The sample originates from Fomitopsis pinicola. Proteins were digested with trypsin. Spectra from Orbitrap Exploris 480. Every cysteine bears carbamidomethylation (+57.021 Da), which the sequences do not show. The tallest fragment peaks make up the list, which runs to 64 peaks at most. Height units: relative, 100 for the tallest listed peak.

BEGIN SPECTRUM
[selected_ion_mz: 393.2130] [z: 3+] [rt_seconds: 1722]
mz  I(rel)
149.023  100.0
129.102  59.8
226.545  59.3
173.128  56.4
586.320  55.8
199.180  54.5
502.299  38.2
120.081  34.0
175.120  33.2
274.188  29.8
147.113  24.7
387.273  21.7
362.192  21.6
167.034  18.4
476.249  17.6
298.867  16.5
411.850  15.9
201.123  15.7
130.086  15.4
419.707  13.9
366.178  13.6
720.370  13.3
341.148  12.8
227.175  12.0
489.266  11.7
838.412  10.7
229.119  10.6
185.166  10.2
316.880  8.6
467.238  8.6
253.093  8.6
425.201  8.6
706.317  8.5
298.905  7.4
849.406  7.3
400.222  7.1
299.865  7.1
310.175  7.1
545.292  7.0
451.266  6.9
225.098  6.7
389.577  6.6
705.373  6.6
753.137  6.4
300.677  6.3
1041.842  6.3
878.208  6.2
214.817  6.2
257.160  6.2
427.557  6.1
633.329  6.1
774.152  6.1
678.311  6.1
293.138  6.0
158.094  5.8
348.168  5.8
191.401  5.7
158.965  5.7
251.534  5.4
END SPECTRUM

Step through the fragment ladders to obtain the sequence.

The 3+ precursor ion, m/z 393.2130, has neutral mass 1176.617 Da.

y ions, from the C-terminus, starting at water plus a proton (19.018):
y1 175.120: +156.102 = R
y2 274.188: +99.068 = V
y3 387.273: +113.085 = L/I
y4 502.299: +115.026 = D
y5 633.329: +131.030 = M
y6 720.370: +87.041 = S
y7 849.406: +129.036 = E
From the final y ion to the whole peptide (MH+): 328.22 = a stretch of undetermined residues

b ions: N-terminus first, starting mass one proton (1.007):
b2 201.123: +200.116 = a gap that fits L/I + S, or T + V (order open)
b? 545.292: +344.169 = a stretch of undetermined residues

From b 201.123, y 849.406 and the neutral mass: 128.10 = K

Partial sequence: <200.116>KESMDLVR. Any L could be I.

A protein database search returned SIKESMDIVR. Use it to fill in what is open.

SI accounts for the 200.116 gap (calc. 200.116).
The whole peptide comes to 1176.617 Da, against 1176.617 measured.

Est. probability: 99%
Matched peaks: {"y(1)": 175.120, "y(2)": 274.188, "y(3)": 387.273, "y(4)": 502.299, "y(5)": 633.329, "y(6)": 720.370, "y(7)": 849.406, "y(8)++": 489.266, "b(2)": 201.123, "b(5)": 545.292, "y(1)-NH3": 158.094, "y(2)-NH3": 257.160, "a(2)": 173.128}